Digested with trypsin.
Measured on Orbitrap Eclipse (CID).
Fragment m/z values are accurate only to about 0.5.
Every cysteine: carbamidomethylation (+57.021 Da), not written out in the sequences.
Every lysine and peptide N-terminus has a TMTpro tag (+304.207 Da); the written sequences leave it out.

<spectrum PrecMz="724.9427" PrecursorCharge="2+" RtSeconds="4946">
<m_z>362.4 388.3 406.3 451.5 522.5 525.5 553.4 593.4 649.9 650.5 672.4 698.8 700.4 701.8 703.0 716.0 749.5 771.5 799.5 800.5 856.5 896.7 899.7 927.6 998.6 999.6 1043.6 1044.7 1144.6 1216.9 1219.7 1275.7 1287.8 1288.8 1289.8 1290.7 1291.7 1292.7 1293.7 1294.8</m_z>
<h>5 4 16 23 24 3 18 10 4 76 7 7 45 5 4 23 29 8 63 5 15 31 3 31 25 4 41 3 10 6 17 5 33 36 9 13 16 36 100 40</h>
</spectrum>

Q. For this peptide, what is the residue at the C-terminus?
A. Lysine, i.e. K.

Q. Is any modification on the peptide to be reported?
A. No, none to report.

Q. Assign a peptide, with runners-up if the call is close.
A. TFFVGAAK
Confidence: 99%
Other possibilities: none

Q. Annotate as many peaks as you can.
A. 406.3 b1; 451.5 y1; 522.5 y2 or y7²⁺; 525.5 a2; 553.4 b2; 593.4 y3; 650.5 y4; 672.4 a3; 700.4 b3; 716.0 parent-H2O²⁺; 749.5 y5; 771.5 a4; 799.5 b4; 800.5 b4 13C; 856.5 b5; 896.7 y6; 899.7 a6; 927.6 b6; 998.6 b7; 999.6 b7 13C; 1043.6 y7; 1044.7 y7 13C